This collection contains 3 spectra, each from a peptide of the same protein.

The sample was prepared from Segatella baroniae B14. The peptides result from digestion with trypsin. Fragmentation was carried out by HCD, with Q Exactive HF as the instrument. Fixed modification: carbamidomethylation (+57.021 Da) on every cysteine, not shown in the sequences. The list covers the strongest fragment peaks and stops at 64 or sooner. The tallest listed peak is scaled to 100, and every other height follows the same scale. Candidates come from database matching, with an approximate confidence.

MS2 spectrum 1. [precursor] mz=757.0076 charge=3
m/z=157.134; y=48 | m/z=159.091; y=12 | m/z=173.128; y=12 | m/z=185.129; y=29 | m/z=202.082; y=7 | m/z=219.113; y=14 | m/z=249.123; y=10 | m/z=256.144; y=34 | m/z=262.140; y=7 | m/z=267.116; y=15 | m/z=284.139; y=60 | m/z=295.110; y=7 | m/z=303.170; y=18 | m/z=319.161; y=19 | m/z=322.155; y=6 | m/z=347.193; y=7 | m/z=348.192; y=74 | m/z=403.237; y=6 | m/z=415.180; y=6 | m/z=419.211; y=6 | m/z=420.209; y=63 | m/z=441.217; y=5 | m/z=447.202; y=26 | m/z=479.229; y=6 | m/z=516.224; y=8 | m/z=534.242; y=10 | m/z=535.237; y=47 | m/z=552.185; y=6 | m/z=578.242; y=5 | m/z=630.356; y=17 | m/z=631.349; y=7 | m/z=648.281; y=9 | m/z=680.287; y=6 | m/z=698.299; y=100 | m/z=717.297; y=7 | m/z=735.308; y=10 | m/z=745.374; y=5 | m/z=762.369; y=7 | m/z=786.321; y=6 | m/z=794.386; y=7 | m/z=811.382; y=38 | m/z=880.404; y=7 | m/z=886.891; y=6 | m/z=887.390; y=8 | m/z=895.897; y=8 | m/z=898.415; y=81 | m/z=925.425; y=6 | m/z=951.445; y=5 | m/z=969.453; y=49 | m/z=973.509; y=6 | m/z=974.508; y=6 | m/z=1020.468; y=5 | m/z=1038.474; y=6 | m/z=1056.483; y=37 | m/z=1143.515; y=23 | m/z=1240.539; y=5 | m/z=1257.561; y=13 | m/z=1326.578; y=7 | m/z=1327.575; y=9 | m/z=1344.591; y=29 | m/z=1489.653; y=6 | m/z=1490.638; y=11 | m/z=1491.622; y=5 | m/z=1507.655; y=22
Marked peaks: 157.134 -> a2; 159.091 -> imm(W); 185.129 -> b2; 202.082 -> SN internal; 256.144 -> PW-CO internal; 262.140 -> y2; 267.116 -> YM-CO internal; 284.139 -> PW internal; 295.110 -> YM internal; 319.161 -> y3; 348.192 -> b3; 415.180 -> MPW internal; 420.209 -> y4; 447.202 -> PWY internal; 479.229 -> b4; 535.237 -> y5; 578.242 -> YMPW internal; 648.281 -> PWYSN internal; 680.287 -> y6-H2O; 698.299 -> y6; 735.308 -> PWYSNS internal; 762.369 -> b6; 811.382 -> y7; 880.404 -> y8-H2O; 886.891 -> y16-H2O(2+); 887.390 -> y16-NH3(2+); 895.897 -> y16(2+); 898.415 -> y8; 925.425 -> b7; 951.445 -> y9-H2O; 969.453 -> y9; 1038.474 -> y10-H2O; 1056.483 -> y10; 1143.515 -> y11; 1240.539 -> y12-NH3; 1257.561 -> y12; 1326.578 -> y13-H2O; 1327.575 -> y13-NH3; 1344.591 -> y13; 1489.653 -> y14-H2O; 1490.638 -> y14-NH3; 1507.655 -> y14
Possible peptides:
1. AIYMPWYSNSSASLYDTGDK: near certain, 99%

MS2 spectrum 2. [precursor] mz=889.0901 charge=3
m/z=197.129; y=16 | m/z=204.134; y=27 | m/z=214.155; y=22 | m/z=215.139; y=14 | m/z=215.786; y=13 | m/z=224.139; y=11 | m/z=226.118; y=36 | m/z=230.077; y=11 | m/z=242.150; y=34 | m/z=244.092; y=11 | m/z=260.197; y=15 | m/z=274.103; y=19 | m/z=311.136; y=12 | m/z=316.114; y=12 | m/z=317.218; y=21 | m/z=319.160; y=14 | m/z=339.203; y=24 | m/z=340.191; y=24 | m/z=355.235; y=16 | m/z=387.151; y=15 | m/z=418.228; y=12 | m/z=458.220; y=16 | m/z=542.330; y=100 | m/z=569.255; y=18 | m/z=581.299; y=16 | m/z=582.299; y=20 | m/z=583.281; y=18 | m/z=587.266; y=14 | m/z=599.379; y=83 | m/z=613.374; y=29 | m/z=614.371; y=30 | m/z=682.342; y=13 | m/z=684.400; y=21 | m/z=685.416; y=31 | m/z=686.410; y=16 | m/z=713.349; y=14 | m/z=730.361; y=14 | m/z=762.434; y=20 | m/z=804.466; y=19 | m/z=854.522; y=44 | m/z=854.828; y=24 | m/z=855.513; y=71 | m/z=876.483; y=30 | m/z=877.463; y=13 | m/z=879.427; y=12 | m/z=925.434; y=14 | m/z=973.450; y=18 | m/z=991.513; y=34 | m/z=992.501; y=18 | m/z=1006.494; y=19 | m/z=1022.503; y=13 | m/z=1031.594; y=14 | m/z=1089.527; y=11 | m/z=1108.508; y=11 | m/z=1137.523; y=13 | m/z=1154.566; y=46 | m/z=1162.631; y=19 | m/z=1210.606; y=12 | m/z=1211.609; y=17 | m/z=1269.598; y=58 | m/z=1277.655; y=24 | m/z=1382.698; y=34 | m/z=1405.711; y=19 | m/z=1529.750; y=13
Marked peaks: 260.197 -> y2; 274.103 -> TGD internal; 316.114 -> GEE internal; 387.151 -> b4; 569.255 -> b6-H2O; 587.266 -> b6; 599.379 -> y5; 682.342 -> b7-H2O; 762.434 -> y6; 876.483 -> y7; 973.450 -> b10; 991.513 -> y8; 1154.566 -> y9; 1269.598 -> y10; 1382.698 -> y11; 1529.750 -> y12
Possible peptides:
1. AGEEVTITGDYFLDYDNYPLEIK: near certain, 99%

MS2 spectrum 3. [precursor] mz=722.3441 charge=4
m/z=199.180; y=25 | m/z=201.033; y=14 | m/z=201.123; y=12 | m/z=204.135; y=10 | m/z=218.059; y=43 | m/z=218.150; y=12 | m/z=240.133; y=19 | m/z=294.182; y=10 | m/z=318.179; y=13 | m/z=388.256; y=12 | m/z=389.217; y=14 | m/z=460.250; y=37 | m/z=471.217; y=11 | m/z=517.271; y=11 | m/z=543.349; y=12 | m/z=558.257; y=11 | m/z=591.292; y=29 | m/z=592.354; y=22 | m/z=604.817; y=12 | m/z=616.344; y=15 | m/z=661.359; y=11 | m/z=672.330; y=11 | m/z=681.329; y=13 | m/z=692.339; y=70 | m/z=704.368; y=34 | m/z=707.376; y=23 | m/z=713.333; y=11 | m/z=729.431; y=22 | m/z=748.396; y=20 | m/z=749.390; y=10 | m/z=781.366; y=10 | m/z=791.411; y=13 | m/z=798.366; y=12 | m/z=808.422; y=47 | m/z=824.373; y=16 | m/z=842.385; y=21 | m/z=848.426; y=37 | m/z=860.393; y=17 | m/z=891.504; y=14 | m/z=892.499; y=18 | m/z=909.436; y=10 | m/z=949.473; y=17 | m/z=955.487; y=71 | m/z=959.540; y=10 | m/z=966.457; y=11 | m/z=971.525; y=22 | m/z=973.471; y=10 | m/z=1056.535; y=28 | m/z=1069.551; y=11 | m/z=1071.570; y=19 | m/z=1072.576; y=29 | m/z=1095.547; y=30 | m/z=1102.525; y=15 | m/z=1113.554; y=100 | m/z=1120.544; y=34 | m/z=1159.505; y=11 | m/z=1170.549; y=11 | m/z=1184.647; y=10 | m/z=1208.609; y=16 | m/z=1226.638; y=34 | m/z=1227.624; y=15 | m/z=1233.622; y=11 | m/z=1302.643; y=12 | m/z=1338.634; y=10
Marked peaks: 199.180 -> a2; 204.135 -> y2; 318.179 -> y3; 389.217 -> y4; 460.250 -> y5; 591.292 -> y6; 672.330 -> b6; 692.339 -> y7; 791.411 -> y8; 842.385 -> b8-H2O; 848.426 -> y9; 860.393 -> b8; 949.473 -> y10; 955.487 -> b9-H2O; 973.471 -> b9; 1102.525 -> y12-H2O; 1120.544 -> y12; 1233.622 -> y13
Possible peptides:
1. IIQSDDTSLSGNYMQIGNTGVTMAANGK: near certain, 99%

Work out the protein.
Putative lipoprotein (PBR_0365, D8DY16).

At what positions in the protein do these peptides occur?
AGEEVTITGDYFLDYDNYPLEIK (145-167), IIQSDDTSLSGNYMQIGNTGVTMAANGK (246-273), AIYMPWYSNSSASLYDTGDK (372-391).

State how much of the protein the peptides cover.
Coverage by residue: 71 of 460 (15%).